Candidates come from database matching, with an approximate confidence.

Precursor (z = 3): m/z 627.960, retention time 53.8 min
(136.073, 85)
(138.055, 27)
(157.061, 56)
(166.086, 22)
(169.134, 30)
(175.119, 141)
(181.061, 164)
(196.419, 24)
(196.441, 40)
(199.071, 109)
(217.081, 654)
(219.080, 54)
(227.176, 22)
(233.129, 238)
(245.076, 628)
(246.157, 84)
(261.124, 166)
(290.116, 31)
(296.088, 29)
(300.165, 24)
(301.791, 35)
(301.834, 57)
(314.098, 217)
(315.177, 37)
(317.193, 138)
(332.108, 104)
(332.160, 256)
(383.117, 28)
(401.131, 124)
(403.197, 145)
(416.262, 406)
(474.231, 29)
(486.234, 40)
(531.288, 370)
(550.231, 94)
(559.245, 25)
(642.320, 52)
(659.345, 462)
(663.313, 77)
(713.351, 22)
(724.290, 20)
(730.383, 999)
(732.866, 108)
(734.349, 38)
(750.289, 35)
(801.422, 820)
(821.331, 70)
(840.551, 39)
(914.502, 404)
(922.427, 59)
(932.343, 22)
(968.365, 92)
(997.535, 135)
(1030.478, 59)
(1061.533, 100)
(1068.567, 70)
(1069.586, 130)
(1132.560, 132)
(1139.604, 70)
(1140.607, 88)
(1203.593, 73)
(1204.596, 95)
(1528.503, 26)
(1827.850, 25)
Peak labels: 175.119 = y1 +R, 246.157 = y2 +A, 317.193 = y3 +A, 416.262 = y4 +V, 531.288 = y5 +D, 659.345 = y6 +Q, 730.383 = y7 +A, 801.422 = y8 +A, 914.502 = y9 +L, 1061.533 = y10 +M[Oxidation], 245.076 = b2 +DE, 332.108 = b3 +S, 750.289 = b7, 821.331 = b8 +A, 968.365 = b9 +M[Oxidation], 300.165 = y3-NH3, 642.320 = y6-NH3, 713.351 = y7-NH3, 997.535 = y10-CH4SO, 314.098 = b3-H2O, 401.131 = b4-H2O, 217.081 = a2, 219.080 = internal AM[Oxidation], 233.129 = internal PY-CO, 261.124 = internal PY, 290.116 = internal AAM[Oxidation], 332.160 = internal PYA, 403.197 = internal PYAA, 550.231 = internal PYAAM[Oxidation], 663.313 = internal PYAAM[Oxidation]L
Peptide call: DESSPYAAM[Oxidation]LAAQDVAAR (prob. 99%)
Elemental formula: C78H124N22O30S | Monoisotopic mass: 1880.8574 Da | Intensity explained: 79% | Cleavages seen: 13 of 17 | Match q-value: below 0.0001 | Precursor neutral mass: 1880.858 Da | Stretches of unproven order: D1-E2, S4-A7

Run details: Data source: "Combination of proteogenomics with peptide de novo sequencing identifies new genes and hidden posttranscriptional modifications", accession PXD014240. Sampled organism(s): Sordaria macrospora. The sample: strain: R19027 (wild type); genotype: wild type; genome: PRJNA391581; material: mycelium; time: 7 days; medium: BMM liquid medium; method: trypsin digestion, pH 8. The digestion used trypsin.